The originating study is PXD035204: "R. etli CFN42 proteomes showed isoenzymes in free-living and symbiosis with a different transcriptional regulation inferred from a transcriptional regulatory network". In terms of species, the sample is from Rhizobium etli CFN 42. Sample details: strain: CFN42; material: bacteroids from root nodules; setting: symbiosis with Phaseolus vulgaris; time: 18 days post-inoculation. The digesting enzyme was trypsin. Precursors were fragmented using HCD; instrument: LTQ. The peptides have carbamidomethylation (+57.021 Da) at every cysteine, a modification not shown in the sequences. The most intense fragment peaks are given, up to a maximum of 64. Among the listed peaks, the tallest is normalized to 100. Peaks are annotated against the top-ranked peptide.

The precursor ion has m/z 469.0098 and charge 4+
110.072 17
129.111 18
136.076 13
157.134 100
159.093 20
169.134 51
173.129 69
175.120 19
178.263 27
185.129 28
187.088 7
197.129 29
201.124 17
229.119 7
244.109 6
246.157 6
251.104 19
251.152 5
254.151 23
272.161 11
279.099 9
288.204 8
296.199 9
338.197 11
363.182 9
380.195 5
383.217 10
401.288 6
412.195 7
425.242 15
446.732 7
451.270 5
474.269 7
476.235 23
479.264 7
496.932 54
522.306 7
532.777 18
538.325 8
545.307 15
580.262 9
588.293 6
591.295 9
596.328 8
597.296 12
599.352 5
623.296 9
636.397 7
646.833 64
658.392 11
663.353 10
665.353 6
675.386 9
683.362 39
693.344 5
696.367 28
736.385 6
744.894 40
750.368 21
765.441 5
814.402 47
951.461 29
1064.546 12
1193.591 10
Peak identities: a2 (157.134) | internal-IS-CO (173.129) | y11^2 (646.833) | y13^3 (496.932) | internal-PV-CO (169.134) | y7 (814.402) | y13^2 (744.894) | y6 (683.362) | y8 (951.461) | internal-PV (197.129) | b2 (185.129) | b13^2 (696.367) | y8^2 (476.235) | b3-H2O (254.151) | y1 (175.120) | y9^2 (532.777) | imm H (110.072) | internal-IS (201.124) | internal-PVVE (425.242) | y10^2 (597.296) | y9 (1064.546) | b3 (272.161) | y3 (383.217) | y10 (1193.591) | internal-PVV (296.199) | internal-PVVELH (675.386) | y5 (596.328) | internal-PVVEL (538.325) | internal-VELH (479.264) | internal-VE (229.119) | y6-H2O (665.353) | y10-H2O^2 (588.293) | y2 (246.157) | y13-NH3^2 (736.385) | internal-ELH (380.195) | internal-LH (251.152)
Top hit: AISIPVVELHMSNVHAR (99%)
Modifications: none
Chemical formula: C82H137N25O23S
Explained intensity: 74%
Backbone bonds with an ion: 14 of 16
Source protein: 3-dehydroquinate dehydratase (aroQ-1, A0AAN1BES8)
Species: Rhizobium etli
Residues whose order the peaks leave open: A1-I2, P5-V6